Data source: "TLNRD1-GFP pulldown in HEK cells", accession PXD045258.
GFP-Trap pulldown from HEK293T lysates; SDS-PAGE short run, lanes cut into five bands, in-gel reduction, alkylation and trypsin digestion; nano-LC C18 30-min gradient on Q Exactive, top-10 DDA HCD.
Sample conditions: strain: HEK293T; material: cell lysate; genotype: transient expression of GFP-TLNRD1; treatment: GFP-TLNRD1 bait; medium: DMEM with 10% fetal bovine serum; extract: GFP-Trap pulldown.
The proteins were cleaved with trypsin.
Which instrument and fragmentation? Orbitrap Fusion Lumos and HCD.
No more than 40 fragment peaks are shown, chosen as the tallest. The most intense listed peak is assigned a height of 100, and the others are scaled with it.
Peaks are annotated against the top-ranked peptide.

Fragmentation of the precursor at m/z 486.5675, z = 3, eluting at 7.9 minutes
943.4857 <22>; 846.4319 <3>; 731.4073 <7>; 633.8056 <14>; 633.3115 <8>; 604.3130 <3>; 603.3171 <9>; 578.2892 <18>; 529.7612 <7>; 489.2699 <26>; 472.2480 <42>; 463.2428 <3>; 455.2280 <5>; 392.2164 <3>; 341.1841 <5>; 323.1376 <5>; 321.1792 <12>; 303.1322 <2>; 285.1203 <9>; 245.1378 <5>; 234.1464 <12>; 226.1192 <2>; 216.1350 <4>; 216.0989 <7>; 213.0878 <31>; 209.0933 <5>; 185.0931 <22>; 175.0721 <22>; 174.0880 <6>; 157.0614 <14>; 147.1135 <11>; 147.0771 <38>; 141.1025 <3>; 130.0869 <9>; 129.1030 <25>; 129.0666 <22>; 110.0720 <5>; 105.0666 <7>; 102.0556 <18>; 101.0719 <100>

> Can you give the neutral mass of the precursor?
Take the m/z, subtract 1.00728, multiply what remains by 3, and you get 1456.681 Da.

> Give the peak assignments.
[(147.1135, "y1 +K"), (234.1464, "y2 +S"), (321.1792, "y3 +S"), (392.2164, "y4 +A"), (489.2699, "y5 +P"), (245.1378, "y5++"), (603.3171, "y6 +N"), (731.4073, "y7 +K"), (846.4319, "y8 +D"), (943.4857, "y9 +P"), (472.2480, "y9++"), (529.7612, "y10++ +D"), (578.2892, "y11++ +P"), (175.0721, "b2 +SS"), (303.1322, "b3 +Q"), (129.1030, "y1-H2O"), (130.0869, "y1-NH3"), (216.1350, "y2-H2O"), (463.2428, "y9-H2O++"), (633.3115, "y12-H2O++"), (633.8056, "y12-NH3++"), (157.0614, "b2-H2O"), (285.1203, "b3-H2O"), (147.0771, "a2"), (185.0931, "internal PD-CO"), (213.0878, "internal PD"), (216.0989, "internal SQ"), (226.1192, "internal QP"), (341.1841, "internal PDK"), (455.2280, "internal PDKN"), (101.0719, "imm Q")]

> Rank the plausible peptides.
  SSQPDPDKNPASSK (prob. 0.99)

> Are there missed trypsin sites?
After K8; 1 in total.

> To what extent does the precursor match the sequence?
The theoretical value, m/z 486.5671, yields a relative error of +0.9 ppm.

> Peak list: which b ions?
b2 and b3.

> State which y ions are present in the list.
y1, y2, y3, y4, y5, y6, y7, y8, y9, y10 and y11.